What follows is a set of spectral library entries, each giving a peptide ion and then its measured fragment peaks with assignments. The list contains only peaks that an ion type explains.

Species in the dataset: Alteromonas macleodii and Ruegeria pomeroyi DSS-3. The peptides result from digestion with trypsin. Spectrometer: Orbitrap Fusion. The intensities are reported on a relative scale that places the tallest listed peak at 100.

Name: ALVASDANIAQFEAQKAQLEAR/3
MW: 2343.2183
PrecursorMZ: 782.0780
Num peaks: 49
157.133 73 a2
159.076 4 internal AS
171.113 12 internal VA
175.119 11 y1
185.128 100 b2
186.087 7 internal AN
200.103 6 internal AQ
200.139 6 internal KA
203.066 4 internal SD
213.159 4 internal LV
228.134 8 internal NI
246.156 26 y2
256.092 6 internal ASD-H2O
274.103 11 internal ASD
284.196 41 b3
299.171 8 internal ANI
301.114 10 internal DAN
345.139 6 internal ASDA
355.234 6 b4
375.198 10 y3
388.145 14 internal SDAN
476.212 4 internal AQFE
488.283 8 y4
616.341 11 y5
645.841 7 y11++
687.378 27 y6
701.361 6 y12-NH3++
709.869 7 y12++
745.389 26 y13++
801.930 8 y14++
802.432 10 y14++ iso1
815.472 15 y7
858.954 11 y15++
894.474 12 y16++
894.974 15 y16++ iso1
943.532 12 y8
951.983 7 y17++
952.487 10 y17++ iso1
995.503 23 y18++
1014.567 22 y9
1022.507 7 y19-NH3++
1031.022 28 y19++
1080.555 9 y20++
1143.610 22 y10
1290.677 34 y11
1418.736 24 y12
1472.742 5 y13-NH3
1489.773 40 y13
1602.867 4 y14
Match probability: 0.99